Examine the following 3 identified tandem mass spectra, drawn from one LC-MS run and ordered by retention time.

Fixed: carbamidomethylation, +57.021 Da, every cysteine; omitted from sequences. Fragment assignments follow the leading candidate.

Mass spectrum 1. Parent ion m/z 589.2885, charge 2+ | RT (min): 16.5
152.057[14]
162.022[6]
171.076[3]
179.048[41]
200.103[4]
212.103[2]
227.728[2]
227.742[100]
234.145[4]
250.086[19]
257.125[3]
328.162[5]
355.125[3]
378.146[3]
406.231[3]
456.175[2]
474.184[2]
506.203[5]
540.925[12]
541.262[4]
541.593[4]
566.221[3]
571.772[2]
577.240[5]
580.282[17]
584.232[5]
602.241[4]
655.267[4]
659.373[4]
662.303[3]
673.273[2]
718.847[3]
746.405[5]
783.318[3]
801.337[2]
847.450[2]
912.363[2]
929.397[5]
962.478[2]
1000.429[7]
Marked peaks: prec-H2O²⁺ (580.28), y_8 (746.41), b_7-H2O (655.27), y_7 (659.37), y_2 (234.15), y_4 (406.23), y_10 (962.48), b_7 (673.27), y_9 (847.45)
Candidate: QSDTSGPVTASK, probability 0.90
Error: +0.2 ppm | Residues the ladder does not order: Q1-S2, G6-P7, T9-A10, S11-K12

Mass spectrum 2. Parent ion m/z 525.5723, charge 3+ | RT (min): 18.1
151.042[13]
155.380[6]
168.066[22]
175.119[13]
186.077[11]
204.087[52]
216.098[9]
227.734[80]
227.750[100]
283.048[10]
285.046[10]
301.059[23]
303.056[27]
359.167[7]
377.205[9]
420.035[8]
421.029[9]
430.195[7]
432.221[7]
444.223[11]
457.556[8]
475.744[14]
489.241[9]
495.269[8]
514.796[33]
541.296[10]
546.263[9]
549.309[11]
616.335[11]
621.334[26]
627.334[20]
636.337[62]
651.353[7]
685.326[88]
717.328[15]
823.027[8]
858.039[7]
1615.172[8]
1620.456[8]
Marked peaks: y_11 (717.33), y_8 (546.26), y_7 (489.24), y_6 (432.22), b_5 (430.20), y_11²⁺ (359.17)
Candidate: AAASEVEAEGGGGGGGGGGK, probability 0.90
Error: -1.1 ppm | Residues the ladder does not order: A1-E5, V6-E9, G15-K20

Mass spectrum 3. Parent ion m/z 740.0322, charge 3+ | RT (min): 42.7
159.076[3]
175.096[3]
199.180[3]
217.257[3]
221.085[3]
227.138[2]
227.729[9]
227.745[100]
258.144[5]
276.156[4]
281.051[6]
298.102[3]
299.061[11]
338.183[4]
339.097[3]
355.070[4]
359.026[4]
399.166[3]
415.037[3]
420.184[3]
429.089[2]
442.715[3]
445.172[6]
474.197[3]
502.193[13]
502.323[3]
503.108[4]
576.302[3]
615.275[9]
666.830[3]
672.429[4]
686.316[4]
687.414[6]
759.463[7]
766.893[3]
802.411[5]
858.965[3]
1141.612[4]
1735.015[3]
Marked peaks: b_5 (502.19), b_6 (615.28), y_7 (759.46), b_4 (445.17), y_17²⁺ (802.41), y_2-H2O (258.14), y_2 (276.16), y_6 (672.43), b_7 (686.32), y_14²⁺ (666.83), y_16²⁺ (766.89), y_4 (502.32), y_18²⁺ (858.97), b_3 (298.10), a_5 (474.20)
Candidate: [-17.0265]-QGEFGLASICNGGGGASAVLIEK, probability 0.90
Error: +0.5 ppm | Residues the ladder does not order: Q1-E3, S8-I9, C10-A16, A18-V19, E22-K23

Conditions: The enzyme used for digestion was trypsin. The fragments were produced by HCD.